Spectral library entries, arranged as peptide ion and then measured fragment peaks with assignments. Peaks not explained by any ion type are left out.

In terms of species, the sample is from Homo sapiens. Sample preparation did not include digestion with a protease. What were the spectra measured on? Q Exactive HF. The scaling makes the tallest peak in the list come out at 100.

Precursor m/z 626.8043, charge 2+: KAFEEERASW
[
    101.1080|8 (a1)
    102.0554|6 (Imm-E)
    120.0812|10 (Imm-F)
    159.0919|12 (Imm-W)
    182.1293|8 (b2-H2O)
    183.1131|7 (b2-NH3)
    200.1396|12 (b2)
    205.0977|12 (y1)
    292.1292|6 (y2)
    347.2079|5 (b3)
    648.3096|8 (y5)
    777.3546|12 (y6)
    906.3939|37 (y7)
    1053.4664|100 (y8)
    1124.5060|70 (y9)
]
Match probability: 0.99

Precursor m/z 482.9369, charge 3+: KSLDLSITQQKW
[
    101.0716|25 (Imm-Q)
    159.0921|24 (Imm-W)
    173.1290|31 (internal SL-CO)
    201.1239|15 (internal SL)
    205.0976|26 (y1)
    212.1037|6 (internal TQ-H2O)
    229.1190|6 (internal LD)
    230.1141|32 (internal TQ)
    257.1613|18 (internal QK)
    316.1511|17 (internal SLD)
    333.1925|38 (y2)
    345.6819|6 (y5++)
    358.1728|20 (internal TQQ)
    426.2351|10 (b4-H2O)
    429.2345|9 (internal SLDL)
    443.2406|17 (y3-H2O)
    444.2213|13 (y3-NH3)
    444.2466|25 (b4)
    461.2511|28 (y3)
    486.2682|8 (internal TQQK)
    539.3189|7 (b5-H2O)
    557.3309|40 (b5)
    571.2996|17 (y4-H2O)
    572.2831|35 (y4-NH3)
    589.3109|17 (y4)
    616.3669|6 (a6)
    626.3528|67 (b6-H2O)
    644.3624|100 (b6)
    672.3491|5 (y5-H2O)
    673.3376|9 (y5-NH3)
    690.3583|91 (y5)
    739.4343|14 (b7-H2O)
    757.4470|40 (b7)
    803.4429|11 (y6)
]
Match probability: 0.99

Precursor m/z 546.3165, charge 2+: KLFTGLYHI
[
    84.0815|100 (Imm-K-NH3)
    86.0971|27 (Imm-L/I)
    110.0719|67 (Imm-H)
    120.0814|12 (Imm-F)
    132.1023|4 (y1)
    136.0762|7 (Imm-Y)
    214.1923|3 (a2)
    224.1756|4 (b2-H2O)
    225.1604|3 (b2-NH3)
    242.1873|6 (b2)
    269.1614|36 (y2)
    371.2433|3 (b3-H2O)
    432.2259|8 (y3)
    602.3290|6 (y5)
    703.3788|4 (y6)
    823.4702|11 (b7)
    832.4377|6 (y7-H2O)
    850.4478|23 (y7)
    963.5294|8 (y8)
]
Match probability: 0.99

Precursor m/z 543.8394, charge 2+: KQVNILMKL
[
    84.0449|11 (Imm-Q-NH3)
    84.0814|74 (Imm-K-NH3)
    86.0971|100 (Imm-L/I)
    104.0532|21 (Imm-M)
    132.1021|20 (y1)
    239.1504|6 (b2-H2O)
    240.1348|7 (b2-NH3)
    257.1615|6 (b2)
    260.1969|15 (y2)
    327.2022|5 (internal VNI)
    391.2354|5 (y3)
    583.3558|6 (b5)
    696.4399|6 (b6)
    827.4795|10 (b7)
]
Match probability: 0.99

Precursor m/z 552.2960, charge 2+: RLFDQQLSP
[
    84.0451|28 (Imm-Q-NH3)
    86.0971|100 (Imm-L/I)
    101.0716|13 (Imm-Q)
    116.0711|81 (y1)
    185.0938|3 (y2-H2O)
    203.1031|28 (y2)
    270.1927|4 (b2)
    417.2618|9 (b3)
    532.2889|17 (b4)
    660.3478|10 (b5)
    788.4031|49 (b6)
    873.4942|16 (a7)
    901.4880|11 (b7)
]
Match probability: 0.99